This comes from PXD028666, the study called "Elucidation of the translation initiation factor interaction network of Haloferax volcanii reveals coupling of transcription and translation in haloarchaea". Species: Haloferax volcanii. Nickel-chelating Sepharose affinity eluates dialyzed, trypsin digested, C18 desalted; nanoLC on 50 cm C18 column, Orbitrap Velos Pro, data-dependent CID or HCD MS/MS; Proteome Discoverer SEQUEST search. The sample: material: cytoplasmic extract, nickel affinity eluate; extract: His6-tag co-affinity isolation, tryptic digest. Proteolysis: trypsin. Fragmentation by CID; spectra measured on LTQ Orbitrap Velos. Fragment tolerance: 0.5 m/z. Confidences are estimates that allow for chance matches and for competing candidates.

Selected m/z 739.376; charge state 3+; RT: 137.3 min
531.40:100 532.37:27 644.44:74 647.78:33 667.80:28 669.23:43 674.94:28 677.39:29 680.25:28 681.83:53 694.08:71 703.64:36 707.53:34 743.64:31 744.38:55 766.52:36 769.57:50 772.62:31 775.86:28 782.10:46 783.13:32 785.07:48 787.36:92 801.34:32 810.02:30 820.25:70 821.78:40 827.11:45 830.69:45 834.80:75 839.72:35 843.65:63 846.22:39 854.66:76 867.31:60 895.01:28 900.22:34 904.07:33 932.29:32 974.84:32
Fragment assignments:
- 531.40: y5
- 644.44: y6
- 830.69: y8
- 744.38: b7
- 694.08: b13++
- 743.64: b14++
- 843.65: b16++
- 677.39: y13-H2O++
- 532.37: y5 isotope
Likeliest peptide: MADPETVTEIIDAVSIPVMGK (0.90)
Modifications: none
Chemical formula: C96H162N22O33S2
Monoisotopic mass: 2215.1116 Da
Cleavages seen: 5 of 20
Protein's organism: Haloferax volcanii
Neutral mass: 2215.106 Da
Order taken from the database: M1-V7, T8-A13, P17-K21